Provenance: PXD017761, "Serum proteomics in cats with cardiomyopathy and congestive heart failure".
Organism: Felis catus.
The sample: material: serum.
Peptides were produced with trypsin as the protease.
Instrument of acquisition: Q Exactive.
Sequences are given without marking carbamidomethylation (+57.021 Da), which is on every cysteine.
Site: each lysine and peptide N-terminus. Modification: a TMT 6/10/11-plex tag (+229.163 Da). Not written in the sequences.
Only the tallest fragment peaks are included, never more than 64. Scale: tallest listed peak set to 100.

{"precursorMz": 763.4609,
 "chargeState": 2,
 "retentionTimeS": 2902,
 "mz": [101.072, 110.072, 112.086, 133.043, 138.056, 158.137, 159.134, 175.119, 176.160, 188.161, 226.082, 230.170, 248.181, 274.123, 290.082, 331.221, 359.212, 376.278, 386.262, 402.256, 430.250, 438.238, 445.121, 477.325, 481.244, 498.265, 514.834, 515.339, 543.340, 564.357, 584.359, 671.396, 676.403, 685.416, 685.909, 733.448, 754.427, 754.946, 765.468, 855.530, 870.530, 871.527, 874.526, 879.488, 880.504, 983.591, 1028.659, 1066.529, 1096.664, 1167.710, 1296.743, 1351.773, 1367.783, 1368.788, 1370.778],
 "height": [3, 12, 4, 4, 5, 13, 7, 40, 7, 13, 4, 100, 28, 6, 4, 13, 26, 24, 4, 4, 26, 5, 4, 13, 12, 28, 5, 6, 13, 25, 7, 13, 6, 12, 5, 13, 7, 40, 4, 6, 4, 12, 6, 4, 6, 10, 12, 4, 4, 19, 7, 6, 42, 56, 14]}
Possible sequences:
  EAIQKPPER (very strong)
Modifications: only the fixed ones
Monoisotopic mass: 1524.9030 Da
Error: +2.8 ppm
Intensity explained: 52%
Backbone bonds with an ion: 6 of 8
Identified fragments:
mz,ion
101.072,Imm-Q
112.086,Imm-R-NH3
175.119,y1
230.170,tag ion
331.221,a1
359.212,b1
402.256,a2
430.250,b2
481.244,y4-NH3
498.265,y4
514.834,b5++
515.339,a3
543.340,b3
584.359,y8++
671.396,b4
676.403,b8++
754.946,prec-NH3++
855.530,y5
983.591,y6
1028.659,b5
1096.664,y7
1167.710,y8
1351.773,b8